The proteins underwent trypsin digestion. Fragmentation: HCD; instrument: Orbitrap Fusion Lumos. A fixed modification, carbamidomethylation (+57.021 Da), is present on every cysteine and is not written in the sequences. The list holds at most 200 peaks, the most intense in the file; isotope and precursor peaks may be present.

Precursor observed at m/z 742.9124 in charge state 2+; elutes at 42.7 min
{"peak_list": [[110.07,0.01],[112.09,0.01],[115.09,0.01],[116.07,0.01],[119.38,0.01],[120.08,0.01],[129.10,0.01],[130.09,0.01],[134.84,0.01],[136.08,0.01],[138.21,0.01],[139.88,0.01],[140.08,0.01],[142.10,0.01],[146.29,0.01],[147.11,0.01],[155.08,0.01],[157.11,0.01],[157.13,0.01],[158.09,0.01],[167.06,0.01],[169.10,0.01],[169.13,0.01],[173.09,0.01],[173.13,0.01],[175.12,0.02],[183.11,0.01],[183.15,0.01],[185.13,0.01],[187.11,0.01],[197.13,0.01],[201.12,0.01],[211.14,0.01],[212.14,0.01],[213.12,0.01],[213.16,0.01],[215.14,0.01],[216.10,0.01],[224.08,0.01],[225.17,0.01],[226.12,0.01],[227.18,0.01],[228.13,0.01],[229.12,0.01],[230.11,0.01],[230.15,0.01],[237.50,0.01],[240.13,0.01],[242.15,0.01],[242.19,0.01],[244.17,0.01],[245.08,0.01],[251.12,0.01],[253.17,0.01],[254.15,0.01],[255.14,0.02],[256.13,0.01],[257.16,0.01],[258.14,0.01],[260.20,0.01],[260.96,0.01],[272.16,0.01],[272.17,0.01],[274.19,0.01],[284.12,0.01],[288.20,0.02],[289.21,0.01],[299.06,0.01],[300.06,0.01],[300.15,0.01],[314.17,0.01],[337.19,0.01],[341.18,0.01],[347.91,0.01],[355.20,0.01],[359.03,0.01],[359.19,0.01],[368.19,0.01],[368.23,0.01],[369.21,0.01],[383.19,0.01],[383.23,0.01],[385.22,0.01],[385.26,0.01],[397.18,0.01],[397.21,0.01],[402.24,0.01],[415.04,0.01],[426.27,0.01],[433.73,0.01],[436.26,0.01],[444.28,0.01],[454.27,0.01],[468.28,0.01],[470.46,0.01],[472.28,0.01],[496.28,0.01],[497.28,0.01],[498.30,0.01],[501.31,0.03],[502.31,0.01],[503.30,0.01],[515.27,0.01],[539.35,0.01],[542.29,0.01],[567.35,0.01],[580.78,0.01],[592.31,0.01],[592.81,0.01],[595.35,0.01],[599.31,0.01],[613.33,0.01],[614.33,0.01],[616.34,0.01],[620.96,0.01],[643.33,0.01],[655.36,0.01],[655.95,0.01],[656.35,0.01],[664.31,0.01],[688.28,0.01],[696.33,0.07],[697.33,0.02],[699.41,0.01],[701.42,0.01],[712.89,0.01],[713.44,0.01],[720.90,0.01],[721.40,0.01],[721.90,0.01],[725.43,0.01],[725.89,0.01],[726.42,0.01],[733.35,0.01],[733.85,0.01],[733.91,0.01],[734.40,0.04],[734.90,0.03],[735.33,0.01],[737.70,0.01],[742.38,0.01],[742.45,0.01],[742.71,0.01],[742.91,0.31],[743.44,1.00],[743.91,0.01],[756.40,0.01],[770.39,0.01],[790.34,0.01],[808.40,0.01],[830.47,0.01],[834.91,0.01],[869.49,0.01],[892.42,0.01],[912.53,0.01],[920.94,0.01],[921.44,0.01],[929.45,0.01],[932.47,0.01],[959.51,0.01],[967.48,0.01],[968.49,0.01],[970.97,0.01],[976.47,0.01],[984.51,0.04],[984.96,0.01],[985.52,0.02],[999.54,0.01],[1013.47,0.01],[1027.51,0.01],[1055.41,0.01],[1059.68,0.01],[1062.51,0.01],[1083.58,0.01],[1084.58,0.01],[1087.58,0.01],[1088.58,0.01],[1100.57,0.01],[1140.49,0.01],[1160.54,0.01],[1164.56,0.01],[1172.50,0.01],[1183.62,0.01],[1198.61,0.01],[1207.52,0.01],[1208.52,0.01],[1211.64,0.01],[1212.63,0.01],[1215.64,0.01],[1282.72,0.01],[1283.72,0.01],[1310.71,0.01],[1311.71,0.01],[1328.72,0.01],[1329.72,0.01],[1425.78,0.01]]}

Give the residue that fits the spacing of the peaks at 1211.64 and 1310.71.
Subtraction gives 99.07, which matches the residue mass of valine (V) (99.07).

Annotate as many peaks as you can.
y1 175.12
y2 274.19
y3 402.24
y4 501.31
y5 616.34
y7 830.47
y8 959.51
y9 1087.58
y10 1215.64
y11 1328.72
b5 655.36
b6 756.40
b7 869.49
b8 984.51
b9 1083.58
b9++ 542.29
b10 1211.64
b11 1310.71
y1-H2O 157.11
y1-NH3 158.09
y2-NH3 257.16
y3-NH3 385.22
y5-NH3 599.31
y10-NH3 1198.61
y11-NH3++ 656.35
b2-NH3 253.17
b8-NH3 967.48
a11 1282.72
precursor-H2O++ 733.91
precursor-NH3++ 734.40
precursor++ 742.91
imm R-NH3 112.09
y4 iso1 502.31
precursor-NH3++ iso1 734.90
b8-NH3 iso1 968.49
b8 iso1 985.52
b9 iso1 1084.58
y9 iso1 1088.58
a11 iso1 1283.72
b11 iso1 1311.71
y11 iso1 1329.72

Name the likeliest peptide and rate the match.
RLQQETLDVQVR
ID confidence: 99%

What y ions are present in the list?
y1, y2, y3, y4, y5, y7, y8, y9, y10 and y11.

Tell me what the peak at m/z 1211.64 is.
m/z 1211.64 represents b10, namely the first 10 residues (RLQQETLDVQ), charge 1+.

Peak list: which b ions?
b5, b6, b7, b8, b9, b10 and b11.

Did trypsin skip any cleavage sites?
1, C-terminal to R1.